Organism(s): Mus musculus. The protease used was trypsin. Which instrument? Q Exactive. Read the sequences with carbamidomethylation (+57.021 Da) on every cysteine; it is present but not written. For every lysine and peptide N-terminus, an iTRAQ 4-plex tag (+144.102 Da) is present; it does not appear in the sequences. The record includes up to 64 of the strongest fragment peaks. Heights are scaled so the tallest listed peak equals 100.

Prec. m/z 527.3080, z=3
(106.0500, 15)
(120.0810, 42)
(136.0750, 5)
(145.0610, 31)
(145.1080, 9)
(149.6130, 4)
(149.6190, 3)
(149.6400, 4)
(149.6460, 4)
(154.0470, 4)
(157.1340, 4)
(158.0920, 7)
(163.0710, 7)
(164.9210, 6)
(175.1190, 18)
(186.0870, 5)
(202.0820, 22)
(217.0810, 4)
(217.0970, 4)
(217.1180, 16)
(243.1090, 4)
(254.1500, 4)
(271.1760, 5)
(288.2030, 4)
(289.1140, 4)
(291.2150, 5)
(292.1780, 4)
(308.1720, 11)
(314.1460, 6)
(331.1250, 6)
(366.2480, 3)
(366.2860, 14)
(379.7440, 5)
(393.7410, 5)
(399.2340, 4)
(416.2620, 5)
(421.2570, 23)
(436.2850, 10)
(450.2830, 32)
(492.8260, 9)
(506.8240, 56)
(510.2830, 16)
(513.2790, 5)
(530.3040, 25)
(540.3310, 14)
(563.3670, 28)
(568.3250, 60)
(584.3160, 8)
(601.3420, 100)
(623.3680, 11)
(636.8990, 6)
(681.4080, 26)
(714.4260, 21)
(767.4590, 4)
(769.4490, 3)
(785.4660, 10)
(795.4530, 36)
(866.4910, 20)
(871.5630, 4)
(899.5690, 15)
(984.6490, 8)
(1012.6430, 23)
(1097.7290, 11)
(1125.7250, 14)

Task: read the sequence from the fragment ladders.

Neutral precursor mass: 1578.902 Da, from m/z 527.3080 at charge 3+.

y series from the C-terminal end, starting value H2O + H+ (19.018):
y1 175.1190: +156.1012 = R
y2 288.2030: +113.0840 = L/I
y3 416.2620: +128.0590 = Q
y4 530.3040: +114.0420 = N
y5 601.3420: +71.0380 = A
y6 714.4260: +113.0840 = L/I
y7 785.4660: +71.0400 = A
The whole peptide (MH+) lies 794.44 above the last y ion, matching residues not identified by this step

Here is the b series, read from the N-terminus and starting from a proton (1.007):
b1 308.1720: +307.1647 = Y with the terminal +144.10
b2 421.2570: +113.0850 = L/I
b3 568.3250: +147.0680 = F
b4 681.4080: +113.0830 = L/I
b5 795.4530: +114.0450 = N
b6 866.4910: +71.0380 = A

Answer: the peptide is YLFLNAIANQLR, with calculated mass 1578.900 Da. Note that the steps do not separate L from I.

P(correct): 0.99
Fragment ions: imm(F) = 120.0810, imm(Y) = 136.0750, whole tag = 145.1080, y1-NH3 = 158.0920, y1 = 175.1190, int. NA = 186.0870, int. NQ = 243.1090, y2-NH3 = 271.1760, y2 = 288.2030, b1 = 308.1720, int. ANQ = 314.1460, y3-NH3 = 399.2340, y3 = 416.2620, b2 = 421.2570, y4-NH3 = 513.2790, y4 = 530.3040, a3 = 540.3310, b3 = 568.3250, y5-NH3 = 584.3160, y5 = 601.3420, b4 = 681.4080, y6 = 714.4260, a5 = 767.4590, y7 = 785.4660, b5 = 795.4530, b6 = 866.4910